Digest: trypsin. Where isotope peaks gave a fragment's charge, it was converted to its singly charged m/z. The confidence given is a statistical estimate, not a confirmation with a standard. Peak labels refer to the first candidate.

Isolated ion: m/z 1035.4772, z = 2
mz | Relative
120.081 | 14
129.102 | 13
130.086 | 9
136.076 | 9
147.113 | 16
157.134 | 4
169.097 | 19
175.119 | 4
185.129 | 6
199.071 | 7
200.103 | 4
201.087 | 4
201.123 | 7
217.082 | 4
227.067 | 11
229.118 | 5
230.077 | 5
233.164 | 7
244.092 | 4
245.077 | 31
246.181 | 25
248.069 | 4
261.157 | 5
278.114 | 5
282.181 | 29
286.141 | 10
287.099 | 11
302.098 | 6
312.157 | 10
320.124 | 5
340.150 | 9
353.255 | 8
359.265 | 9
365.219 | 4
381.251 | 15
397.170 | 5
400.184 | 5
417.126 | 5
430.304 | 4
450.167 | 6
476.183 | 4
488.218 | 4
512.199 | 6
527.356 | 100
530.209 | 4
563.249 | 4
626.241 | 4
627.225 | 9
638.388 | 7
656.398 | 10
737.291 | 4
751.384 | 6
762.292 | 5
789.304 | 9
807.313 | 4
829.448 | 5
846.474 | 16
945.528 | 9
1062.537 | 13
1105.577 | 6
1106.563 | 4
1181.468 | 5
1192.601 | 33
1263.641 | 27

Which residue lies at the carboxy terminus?
That is lysine (K).

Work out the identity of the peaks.
y1 +K: 147.113
y2 +V: 246.181
y3 +I: 359.265
y4 +A: 430.304
y5 +P: 527.356
y6 +E: 656.398
y7 +W(+3.99): 846.474
y9 +C(+57.02)V: 1105.577
y10 +S: 1192.601
y11 +A: 1263.641
b2 +ED: 245.077
b5 +IGD: 530.209
b7 +NY: 807.313
y1-H2O: 129.102
y1-NH3: 130.086
y6-H2O: 638.388
y7-NH3: 829.448
b2-H2O: 227.067
b3-H2O: 340.150
b4-H2O: 397.170
b5-H2O: 512.199
b6-H2O: 626.241
b6-NH3: 627.225
b7-H2O: 789.304
a2: 217.082
int AI-CO: 157.134
int PA: 169.097
int AI: 185.129
int DI-CO: 201.123
int DI: 229.118
int DN: 230.077
int SC(+57.02): 248.069
int NY: 278.114
int PAI: 282.181
int DIG: 286.141
int GDN: 287.099
int W(+3.99)E: 320.124
int PAIV: 381.251
int IGDN: 400.184
int W(+3.99)EPA: 488.218
immonium Y: 136.076

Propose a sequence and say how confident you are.
EDIGDNYASC(+57.02)VW(+3.99)EPAIVK
P(correct): 0.90

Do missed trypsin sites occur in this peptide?
None.